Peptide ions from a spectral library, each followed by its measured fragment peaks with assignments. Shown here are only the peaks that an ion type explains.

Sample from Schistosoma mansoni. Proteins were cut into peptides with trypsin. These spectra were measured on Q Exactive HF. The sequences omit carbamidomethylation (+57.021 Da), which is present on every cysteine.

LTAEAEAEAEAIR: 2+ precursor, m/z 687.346
#1 112.087 = 0.05 <imm R-NH3>
#2 155.081 = 0.05 <internal-TA-H2O>
#3 173.092 = 0.25 <internal-TA>
#4 175.118 = 0.30 <y1>
#5 187.144 = 0.18 <a2>
#6 197.128 = 0.35 <b2-H2O>
#7 201.087 = 0.25 <internal-AE>
#8 215.138 = 0.15 <b2>
#9 268.166 = 0.20 <b3-H2O>
#10 272.124 = 0.18 <internal-AEA>
#11 302.134 = 0.08 <internal-TAE>
#12 359.239 = 0.07 <y3>
#13 373.171 = 0.05 <internal-TAEA>
#14 488.286 = 0.05 <y4>
#15 559.320 = 0.33 <y5>
#16 622.290 = 0.14 <y12-NH3^2>
#17 670.352 = 0.06 <y6-H2O>
#18 759.397 = 0.79 <y7>
#19 888.439 = 0.90 <y8>
#20 959.475 = 0.93 <y9>
#21 1070.506 = 0.08 <y10-H2O>
#22 1088.520 = 0.71 <y10>
#23 1159.558 = 1.00 <y11>
Conf.: almost certain, 99%